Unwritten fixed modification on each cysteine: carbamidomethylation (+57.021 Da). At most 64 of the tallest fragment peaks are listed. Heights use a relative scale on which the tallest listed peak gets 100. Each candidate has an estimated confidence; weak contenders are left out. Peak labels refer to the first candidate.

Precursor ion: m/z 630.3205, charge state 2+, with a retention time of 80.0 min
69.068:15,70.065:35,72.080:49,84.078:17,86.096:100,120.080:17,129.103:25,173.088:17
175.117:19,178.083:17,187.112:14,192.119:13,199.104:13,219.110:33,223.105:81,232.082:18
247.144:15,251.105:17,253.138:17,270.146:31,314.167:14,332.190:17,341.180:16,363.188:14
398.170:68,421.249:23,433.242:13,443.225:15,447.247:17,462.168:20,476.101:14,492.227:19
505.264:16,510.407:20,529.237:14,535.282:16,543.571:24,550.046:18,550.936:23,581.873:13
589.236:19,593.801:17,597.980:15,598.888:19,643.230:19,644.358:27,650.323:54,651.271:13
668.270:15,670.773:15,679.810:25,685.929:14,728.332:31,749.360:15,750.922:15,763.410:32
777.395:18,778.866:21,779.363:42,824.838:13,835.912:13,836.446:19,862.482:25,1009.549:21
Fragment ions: {"immonium V": 72.08, "immonium L/I": 86.10, "immonium F": 120.08, "y1": 175.12, "a2": 223.11, "b2": 251.11, "b3": 398.17, "y3": 421.25, "y5": 650.32, "y6": 763.41, "y7": 862.48, "y8": 1009.55}
Proposed sequence: SYFVLNDVFR - fairly high
Calculated mass: 1258.6346 Da | Matched intensity: 34% | Source protein: Ras GTPase-activating protein-binding protein 1 (L484_026432, W9QNW9) | Position in protein: 125-134 | Observed mass: 1258.626 Da

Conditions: Sample organism: Morus alba. Recorded for this sample: material: suspension culture cells; extract: total protein, phenol extraction, tryptic digest; treatment: control (unelicited); time: 24 h. The protease used was trypsin. Instrument: 6550 iFunnel Q-TOF LC/MS (fragmentation by CID).